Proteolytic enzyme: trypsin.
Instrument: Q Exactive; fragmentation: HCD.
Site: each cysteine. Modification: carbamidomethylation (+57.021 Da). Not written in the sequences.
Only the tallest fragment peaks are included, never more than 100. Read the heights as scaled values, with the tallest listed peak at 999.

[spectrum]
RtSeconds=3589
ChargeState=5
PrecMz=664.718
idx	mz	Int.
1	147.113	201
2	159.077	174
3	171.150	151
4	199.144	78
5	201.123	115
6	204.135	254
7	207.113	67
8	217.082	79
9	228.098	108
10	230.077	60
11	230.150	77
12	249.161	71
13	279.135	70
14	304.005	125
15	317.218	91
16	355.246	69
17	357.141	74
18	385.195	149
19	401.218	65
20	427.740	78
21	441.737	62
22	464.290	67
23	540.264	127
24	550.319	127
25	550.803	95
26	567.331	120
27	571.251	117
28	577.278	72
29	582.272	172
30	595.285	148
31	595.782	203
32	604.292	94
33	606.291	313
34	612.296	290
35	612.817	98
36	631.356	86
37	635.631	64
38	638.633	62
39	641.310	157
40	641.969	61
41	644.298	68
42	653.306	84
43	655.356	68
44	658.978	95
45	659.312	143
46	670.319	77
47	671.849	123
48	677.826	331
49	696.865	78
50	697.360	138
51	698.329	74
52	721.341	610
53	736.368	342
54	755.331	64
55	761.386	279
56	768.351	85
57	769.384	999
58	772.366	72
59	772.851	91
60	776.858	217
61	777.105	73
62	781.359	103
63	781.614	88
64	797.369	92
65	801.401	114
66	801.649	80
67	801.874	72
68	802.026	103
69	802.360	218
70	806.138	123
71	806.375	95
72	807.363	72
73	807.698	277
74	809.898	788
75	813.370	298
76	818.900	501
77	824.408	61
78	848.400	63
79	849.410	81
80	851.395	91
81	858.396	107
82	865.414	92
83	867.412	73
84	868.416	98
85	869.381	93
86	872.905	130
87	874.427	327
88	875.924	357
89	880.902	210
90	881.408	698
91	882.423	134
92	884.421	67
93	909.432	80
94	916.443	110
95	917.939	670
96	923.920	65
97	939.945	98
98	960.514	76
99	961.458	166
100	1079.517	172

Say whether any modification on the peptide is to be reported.
None.

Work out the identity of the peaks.
y1	147.11
a2	171.15
b2	199.14
y2	204.14
int. DN	230.08
y3	317.22
b3	355.25
b7++	385.20
y7++	401.22
b8++	441.74
y4	464.29
y9++	540.26
b5	567.33
y10-H2O++	595.29
y10-NH3++	595.78
y10++	604.29
b11++	612.82
y11++	677.83
b13++	696.87
y12++	721.34
b14++	761.39
b7	769.38
y13-NH3++	776.86
b15-H2O++	809.90
y21+++	813.37
b15++	818.90
b16-NH3++	867.41
b16++	875.92
b17++	939.95
y9	1079.52

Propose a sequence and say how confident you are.
VVRPDSDLGERPAEDNQSFQYDHEAFLGK
Confidence: very high
Not ruled out: none

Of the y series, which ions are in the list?
y1, y2, y3, y4, y7, y9, y10, y11, y12 and y21.